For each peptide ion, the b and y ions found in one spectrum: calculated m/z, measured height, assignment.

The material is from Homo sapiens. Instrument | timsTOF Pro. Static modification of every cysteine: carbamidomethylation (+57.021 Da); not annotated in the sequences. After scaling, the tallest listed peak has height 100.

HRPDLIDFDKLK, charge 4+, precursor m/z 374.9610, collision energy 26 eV
253.627 Th, 54.2 [b4++] | 294.167 Th, 21.3 [b2] | 310.169 Th, 18.1 [b5++] | 366.711 Th, 17.3 [b6++] |
388.292 Th, 20.5 [y3] | 424.225 Th, 19.3 [b7++] | 503.319 Th, 21.7 [y4] | 506.247 Th, 100.0 [b4] |
619.320 Th, 15.3 [b10++] | 619.331 Th, 35.7 [b5] | 732.415 Th, 14.5 [b6] | 765.414 Th, 10.4 [y6] |
847.442 Th, 22.9 [b7]

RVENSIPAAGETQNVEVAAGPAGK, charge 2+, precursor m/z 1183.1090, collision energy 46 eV
372.224 Th, 60.0 [y4] | 429.246 Th, 90.0 [y5] | 571.320 Th, 80.0 [y7] | 699.378 Th, 84.0 [b6] |
799.431 Th, 100.0 [y9]

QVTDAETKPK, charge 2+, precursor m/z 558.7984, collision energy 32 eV
244.166 Th, 80.8 [y2] | 372.261 Th, 60.6 [y3] | 473.308 Th, 46.1 [y4] | 602.351 Th, 37.5 [y5] |
673.388 Th, 97.1 [y6] | 788.415 Th, 100.0 [y7] | 889.463 Th, 67.3 [y8] | 988.531 Th, 33.6 [y9]

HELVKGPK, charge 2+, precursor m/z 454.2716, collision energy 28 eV
244.166 Th, 100.0 [y2] | 301.187 Th, 43.9 [y3] | 429.282 Th, 92.7 [y4] | 479.261 Th, 17.1 [b4] |
607.356 Th, 47.1 [b5] | 664.378 Th, 84.6 [b6] | 761.430 Th, 46.3 [b7]

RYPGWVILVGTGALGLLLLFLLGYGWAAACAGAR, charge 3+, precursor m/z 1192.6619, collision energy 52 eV
676.320 Th, 83.3 [y7] | 747.357 Th, 71.2 [y8] | 770.935 Th, 63.6 [b15++] | 827.477 Th, 63.6 [b16++] |
872.478 Th, 100.0 [b7] | 884.019 Th, 81.8 [b17++] | 905.477 Th, 31.8 [y17++] | 990.457 Th, 39.4 [y10]

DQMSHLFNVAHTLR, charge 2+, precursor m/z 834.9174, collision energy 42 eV
244.093 Th, 52.2 [b2] | 288.203 Th, 33.5 [y2] | 375.133 Th, 22.6 [b3] | 389.251 Th, 80.7 [y3] |
462.165 Th, 62.6 [b4] | 526.310 Th, 61.3 [y4] | 597.347 Th, 100.0 [y5] | 599.224 Th, 51.0 [b5] |
696.415 Th, 49.0 [y6] | 712.308 Th, 52.2 [b6] | 810.458 Th, 49.0 [y7] | 859.377 Th, 36.8 [b7] |
957.526 Th, 41.3 [y8] | 973.420 Th, 28.4 [b8] | 1070.611 Th, 33.5 [y9] | 1072.488 Th, 14.8 [b9] |
1143.525 Th, 26.4 [b10] | 1207.669 Th, 36.1 [y10] | 1294.702 Th, 13.5 [y11]

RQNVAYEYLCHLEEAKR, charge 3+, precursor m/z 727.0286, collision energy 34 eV
303.214 Th, 91.9 [y2] | 374.251 Th, 43.6 [y3] | 431.214 Th, 90.3 [b7++] | 441.743 Th, 69.3 [y7++] |
498.278 Th, 56.4 [b4] | 503.294 Th, 61.3 [y4] | 512.746 Th, 64.5 [b8++] | 521.759 Th, 38.7 [y8++] |
569.315 Th, 82.3 [b5] | 578.301 Th, 82.3 [y9++] | 632.336 Th, 72.6 [y5] | 724.354 Th, 100.0 [y11++] |
732.379 Th, 87.1 [b6] | 745.420 Th, 43.6 [y6] | 774.375 Th, 77.4 [b12++] | 841.404 Th, 66.1 [y13++] |
861.421 Th, 38.7 [b7] | 882.479 Th, 62.9 [y7] | 1002.983 Th, 70.9 [b16++] | 1042.510 Th, 59.7 [y8] |
1137.569 Th, 75.8 [b9] | 1155.594 Th, 35.5 [y9] | 1318.657 Th, 79.1 [y10] | 1434.658 Th, 17.7 [b11]

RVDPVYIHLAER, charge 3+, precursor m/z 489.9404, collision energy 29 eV
304.162 Th, 4.4 [y2] | 313.174 Th, 15.6 [y5++] | 369.716 Th, 9.0 [y6++] | 371.204 Th, 17.1 [b3] |
375.199 Th, 18.5 [y3] | 422.240 Th, 6.9 [b7++] | 451.248 Th, 1.4 [y7++] | 468.257 Th, 46.8 [b4] |
488.283 Th, 100.0 [y4] | 490.769 Th, 7.2 [b8++] | 500.782 Th, 6.8 [y8++] | 547.311 Th, 9.0 [b9++] |
549.309 Th, 6.0 [y9++] | 567.325 Th, 65.3 [b5] | 625.342 Th, 47.5 [y5] | 647.351 Th, 12.4 [b11++] |
656.356 Th, 8.1 [y11++] | 730.388 Th, 64.7 [b6] | 738.426 Th, 11.8 [y6] | 843.472 Th, 14.6 [b7] |
901.489 Th, 5.4 [y7] | 980.531 Th, 1.5 [b8] | 1000.557 Th, 6.2 [y8]

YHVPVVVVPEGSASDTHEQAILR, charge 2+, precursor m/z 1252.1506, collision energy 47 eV
301.130 Th, 25.4 [b2] | 400.198 Th, 100.0 [b3] | 596.319 Th, 11.9 [b5] | 600.383 Th, 39.8 [y5] |
695.388 Th, 40.7 [b6] | 729.425 Th, 44.1 [y6] | 794.456 Th, 32.2 [b7] | 866.484 Th, 37.3 [y7] |
893.524 Th, 24.6 [b8] | 967.532 Th, 56.8 [y8] | 1119.620 Th, 8.5 [b10] | 1176.641 Th, 20.3 [b11]

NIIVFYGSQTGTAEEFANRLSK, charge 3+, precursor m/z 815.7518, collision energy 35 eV
228.134 Th, 47.4 [b2] | 341.218 Th, 72.8 [b3] | 440.287 Th, 100.0 [b4] | 633.328 Th, 18.4 [y11++] |
750.419 Th, 62.3 [b6] | 807.440 Th, 81.6 [b7] | 1003.484 Th, 92.1 [y18++] | 1050.013 Th, 65.8 [b19++] |
1053.019 Th, 46.5 [y19++] | 1109.561 Th, 91.2 [y20++] | 1150.071 Th, 21.9 [b21++] | 1166.103 Th, 65.8 [y21++]

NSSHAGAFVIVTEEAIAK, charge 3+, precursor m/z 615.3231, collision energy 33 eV
331.234 Th, 96.3 [y3] | 386.672 Th, 12.8 [b8++] | 402.271 Th, 25.7 [y4] | 426.173 Th, 64.2 [b4] |
436.206 Th, 100.0 [b9++] | 497.210 Th, 44.9 [b5] | 531.314 Th, 32.1 [y5] | 554.232 Th, 10.1 [b6] |
625.269 Th, 89.9 [b7] | 660.356 Th, 51.4 [y6] | 709.898 Th, 49.5 [y14++] | 757.368 Th, 62.4 [b15++] |
761.404 Th, 41.3 [y7] | 772.337 Th, 67.0 [b8] | 778.428 Th, 20.2 [y15++] | 860.472 Th, 62.4 [y8] |
871.406 Th, 97.3 [b9] | 973.556 Th, 29.3 [y9] | 984.490 Th, 21.1 [b10]

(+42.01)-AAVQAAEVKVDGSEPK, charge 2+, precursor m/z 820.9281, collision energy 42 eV
244.166 Th, 18.6 [y2] | 284.160 Th, 30.9 [b3] | 373.208 Th, 25.5 [y3] | 412.219 Th, 79.2 [b4] |
460.240 Th, 27.1 [y4] | 483.256 Th, 100.0 [b5] | 517.262 Th, 17.0 [y5] | 554.293 Th, 18.1 [b6] |
632.289 Th, 14.9 [y6] | 683.336 Th, 21.8 [b7] | 731.357 Th, 28.2 [y7] | 782.404 Th, 5.9 [b8] |
859.452 Th, 11.2 [y8] | 958.520 Th, 22.3 [y9] | 1009.568 Th, 12.8 [b10] | 1087.563 Th, 27.7 [y10] |
1158.600 Th, 32.4 [y11] | 1229.637 Th, 5.9 [y12] | 1357.696 Th, 29.8 [y13] | 1397.691 Th, 13.3 [b14]

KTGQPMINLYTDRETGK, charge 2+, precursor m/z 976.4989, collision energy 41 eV
305.182 Th, 51.2 [y3] | 415.230 Th, 69.5 [b4] | 512.283 Th, 13.4 [b5] | 590.326 Th, 48.8 [y5] |
756.407 Th, 30.5 [b7] | 806.400 Th, 100.0 [y7] | 969.464 Th, 56.1 [y8] | 983.534 Th, 13.4 [b9] |
1537.768 Th, 12.2 [y13]

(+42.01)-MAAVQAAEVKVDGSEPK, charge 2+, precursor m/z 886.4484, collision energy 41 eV
543.260 Th, 44.9 [b5] | 614.297 Th, 100.0 [b6] | 731.357 Th, 33.3 [y7] | 814.376 Th, 58.3 [b8] |
958.520 Th, 42.3 [y9] | 1158.600 Th, 17.9 [y11] | 1229.637 Th, 25.0 [y12]